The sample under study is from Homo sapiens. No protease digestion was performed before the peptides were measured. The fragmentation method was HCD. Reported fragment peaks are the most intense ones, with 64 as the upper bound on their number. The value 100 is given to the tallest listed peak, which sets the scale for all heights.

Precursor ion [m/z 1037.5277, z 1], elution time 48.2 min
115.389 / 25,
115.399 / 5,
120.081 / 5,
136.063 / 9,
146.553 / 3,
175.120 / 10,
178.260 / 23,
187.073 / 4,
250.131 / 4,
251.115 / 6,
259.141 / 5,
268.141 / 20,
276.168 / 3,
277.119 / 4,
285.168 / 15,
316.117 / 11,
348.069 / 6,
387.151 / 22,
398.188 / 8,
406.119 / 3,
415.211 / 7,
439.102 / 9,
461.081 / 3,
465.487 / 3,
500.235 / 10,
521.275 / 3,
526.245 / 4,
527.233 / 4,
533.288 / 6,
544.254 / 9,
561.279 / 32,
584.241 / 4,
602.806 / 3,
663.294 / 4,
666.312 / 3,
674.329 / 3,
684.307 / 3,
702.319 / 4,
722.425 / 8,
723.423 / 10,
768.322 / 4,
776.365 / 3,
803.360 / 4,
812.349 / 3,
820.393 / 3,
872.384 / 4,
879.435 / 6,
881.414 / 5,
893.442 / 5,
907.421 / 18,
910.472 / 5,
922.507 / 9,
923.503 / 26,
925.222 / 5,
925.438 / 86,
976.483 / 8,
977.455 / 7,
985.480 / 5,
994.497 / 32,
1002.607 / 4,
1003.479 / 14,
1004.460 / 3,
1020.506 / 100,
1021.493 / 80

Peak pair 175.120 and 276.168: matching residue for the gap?
The difference is 101.048, which corresponds to threonine (T), residue mass 101.048.

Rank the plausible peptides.
DAEAIYVTR (very high, 99%)

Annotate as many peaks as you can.
y1: 175.120
y2: 276.168
y6: 722.425
y8: 922.507
b2: 187.073
b3: 316.117
b4: 387.151
b5: 500.235
b6: 663.294
y4-NH3: 521.275
p-NH3: 1020.506

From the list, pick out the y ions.
y1, y2, y6 and y8.